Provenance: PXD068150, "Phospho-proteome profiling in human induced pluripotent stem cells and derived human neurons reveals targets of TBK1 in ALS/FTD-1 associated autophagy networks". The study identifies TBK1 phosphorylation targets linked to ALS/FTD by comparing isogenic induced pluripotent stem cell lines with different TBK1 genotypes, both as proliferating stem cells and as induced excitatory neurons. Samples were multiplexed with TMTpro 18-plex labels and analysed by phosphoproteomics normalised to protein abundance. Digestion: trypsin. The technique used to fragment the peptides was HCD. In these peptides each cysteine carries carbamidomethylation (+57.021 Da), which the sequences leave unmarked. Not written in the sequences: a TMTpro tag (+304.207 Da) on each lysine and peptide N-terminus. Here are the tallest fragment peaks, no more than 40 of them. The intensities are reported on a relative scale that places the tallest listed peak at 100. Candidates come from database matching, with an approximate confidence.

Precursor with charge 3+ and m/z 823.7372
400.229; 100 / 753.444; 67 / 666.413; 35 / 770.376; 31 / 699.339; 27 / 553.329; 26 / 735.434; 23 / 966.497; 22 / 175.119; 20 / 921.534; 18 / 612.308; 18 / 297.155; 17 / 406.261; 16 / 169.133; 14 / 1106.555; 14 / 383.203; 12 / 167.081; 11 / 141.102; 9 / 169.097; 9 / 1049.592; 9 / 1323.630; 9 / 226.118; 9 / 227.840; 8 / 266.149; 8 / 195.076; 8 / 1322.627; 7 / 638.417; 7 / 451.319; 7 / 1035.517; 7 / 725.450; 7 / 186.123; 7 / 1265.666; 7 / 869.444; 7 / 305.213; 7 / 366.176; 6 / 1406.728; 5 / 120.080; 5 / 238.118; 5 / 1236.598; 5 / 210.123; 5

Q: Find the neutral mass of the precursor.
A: 2468.190 Da, which is the difference m/z − 1.00728 multiplied by 3.

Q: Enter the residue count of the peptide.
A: It has 20 residues.

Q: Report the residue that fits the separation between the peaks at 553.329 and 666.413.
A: gap=113.084; residue=leucine or isoleucine (L/I); residue mass=113.084

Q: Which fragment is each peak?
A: 120.080 imm F, 141.102 PA-CO internal, 169.097 PA internal, 175.119 y_1, 226.118 PQ internal, 297.155 PAQ internal, 305.213 intact tag, 383.203 y_3-NH3, 400.229 y_3, 406.261 b_1, 553.329 b_2, 612.308 y_5, 638.417 a_3, 666.413 b_3, 699.339 y_6, 725.450 a_4, 735.434 b_4-H2O, 753.444 b_4, 770.376 y_7, 869.444 y_8, 921.534 b_6, 966.497 y_9, 1035.517 y_10-H3PO4, 1049.592 b_7, 1106.555 y_11-H3PO4, 1265.666 b_9, 1322.627 y_13-H3PO4, 1323.630 y_13-H3PO4 13C

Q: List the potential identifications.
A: TFLSPAQSEAS[+79.9663]PVASPDPQR
ID confidence: confident, 99%
Not ruled out: none in contention

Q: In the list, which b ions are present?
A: b1, b2, b3, b4, b6, b7 and b9.

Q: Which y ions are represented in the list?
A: y1, y3, y5, y6, y7, y8 and y9.

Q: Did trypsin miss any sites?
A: No, none.

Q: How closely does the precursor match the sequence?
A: The calculated m/z is 823.7376, so the error is -0.5 ppm.